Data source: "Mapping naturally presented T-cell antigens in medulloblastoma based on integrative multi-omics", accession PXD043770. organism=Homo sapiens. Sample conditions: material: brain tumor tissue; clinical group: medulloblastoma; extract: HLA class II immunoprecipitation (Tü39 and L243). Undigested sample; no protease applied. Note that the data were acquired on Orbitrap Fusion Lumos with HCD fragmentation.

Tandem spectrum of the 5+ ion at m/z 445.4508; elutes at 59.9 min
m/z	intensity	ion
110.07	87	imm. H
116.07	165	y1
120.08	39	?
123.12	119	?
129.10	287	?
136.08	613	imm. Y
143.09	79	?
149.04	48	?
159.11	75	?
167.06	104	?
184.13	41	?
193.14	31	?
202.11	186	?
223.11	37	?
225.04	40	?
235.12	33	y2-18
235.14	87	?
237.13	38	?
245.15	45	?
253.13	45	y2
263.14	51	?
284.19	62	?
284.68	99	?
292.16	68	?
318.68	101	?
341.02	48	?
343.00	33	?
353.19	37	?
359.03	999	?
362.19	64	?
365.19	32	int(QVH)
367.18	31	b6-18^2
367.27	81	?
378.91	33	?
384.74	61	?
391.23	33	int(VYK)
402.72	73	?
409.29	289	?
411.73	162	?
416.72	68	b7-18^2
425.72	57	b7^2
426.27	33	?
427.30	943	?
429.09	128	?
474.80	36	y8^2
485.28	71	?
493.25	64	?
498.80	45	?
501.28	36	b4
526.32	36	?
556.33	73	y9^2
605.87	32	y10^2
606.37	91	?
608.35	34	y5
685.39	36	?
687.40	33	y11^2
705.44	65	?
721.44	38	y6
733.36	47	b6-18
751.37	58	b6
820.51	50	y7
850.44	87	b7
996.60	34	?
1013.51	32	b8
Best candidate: RKESYSVYVYKVLKQVHP, very strong
Mods: none
Precursor error: -1.6 ppm
Explained intensity: 25%
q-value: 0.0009
Measured neutral mass: 2222.218 Da